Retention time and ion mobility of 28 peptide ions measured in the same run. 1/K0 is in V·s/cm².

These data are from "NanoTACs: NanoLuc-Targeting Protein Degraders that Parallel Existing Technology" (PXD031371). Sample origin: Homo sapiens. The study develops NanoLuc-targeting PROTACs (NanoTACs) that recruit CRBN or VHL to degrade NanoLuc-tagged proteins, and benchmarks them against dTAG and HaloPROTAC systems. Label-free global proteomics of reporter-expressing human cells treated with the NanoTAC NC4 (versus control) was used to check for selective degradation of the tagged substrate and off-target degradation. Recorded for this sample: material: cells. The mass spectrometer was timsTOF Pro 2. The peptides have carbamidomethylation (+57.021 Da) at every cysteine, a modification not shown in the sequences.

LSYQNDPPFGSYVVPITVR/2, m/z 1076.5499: 98.5 min, 1/K0 1.171
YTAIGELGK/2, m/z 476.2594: 50.4 min, 1/K0 0.813
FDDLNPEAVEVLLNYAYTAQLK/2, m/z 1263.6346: 115.7 min, 1/K0 1.336
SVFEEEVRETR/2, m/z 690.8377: 48.7 min, 1/K0 0.971
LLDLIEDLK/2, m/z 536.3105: 96.4 min, 1/K0 0.862
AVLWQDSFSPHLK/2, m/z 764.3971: 81.3 min, 1/K0 1.047
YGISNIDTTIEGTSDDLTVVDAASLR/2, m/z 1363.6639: 103.8 min, 1/K0 1.357
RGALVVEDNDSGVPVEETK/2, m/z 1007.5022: 57.6 min, 1/K0 1.148
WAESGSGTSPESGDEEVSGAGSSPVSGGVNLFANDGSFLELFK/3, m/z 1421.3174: 114.4 min, 1/K0 1.261
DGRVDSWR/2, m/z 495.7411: 33.7 min, 1/K0 0.819
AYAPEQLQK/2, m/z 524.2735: 40.1 min, 1/K0 0.837
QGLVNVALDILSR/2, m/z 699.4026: 108.0 min, 1/K0 0.982
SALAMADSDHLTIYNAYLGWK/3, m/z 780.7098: 98.9 min, 1/K0 1.008
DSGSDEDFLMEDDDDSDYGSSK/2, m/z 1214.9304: 82.3 min, 1/K0 1.188
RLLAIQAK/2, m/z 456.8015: 38.9 min, 1/K0 0.821
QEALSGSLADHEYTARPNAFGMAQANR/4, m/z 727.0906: 71.3 min, 1/K0 0.926
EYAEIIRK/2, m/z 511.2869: 38.8 min, 1/K0 0.846
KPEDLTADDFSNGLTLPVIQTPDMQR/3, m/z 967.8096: 99.8 min, 1/K0 1.004
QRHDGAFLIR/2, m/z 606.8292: 38.4 min, 1/K0 0.892
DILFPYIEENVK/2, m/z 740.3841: 100.0 min, 1/K0 0.991
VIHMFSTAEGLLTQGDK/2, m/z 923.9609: 88.8 min, 1/K0 1.118
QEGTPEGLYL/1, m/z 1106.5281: 82.8 min, 1/K0 1.479
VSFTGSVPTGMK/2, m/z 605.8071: 63.5 min, 1/K0 0.878
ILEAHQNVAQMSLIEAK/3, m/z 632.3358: 70.8 min, 1/K0 0.843
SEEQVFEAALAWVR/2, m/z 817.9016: 109.2 min, 1/K0 1.021
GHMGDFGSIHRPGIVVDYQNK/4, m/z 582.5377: 64.9 min, 1/K0 0.823
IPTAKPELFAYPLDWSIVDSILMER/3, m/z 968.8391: 117.1 min, 1/K0 1.022
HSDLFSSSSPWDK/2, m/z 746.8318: 65.7 min, 1/K0 0.987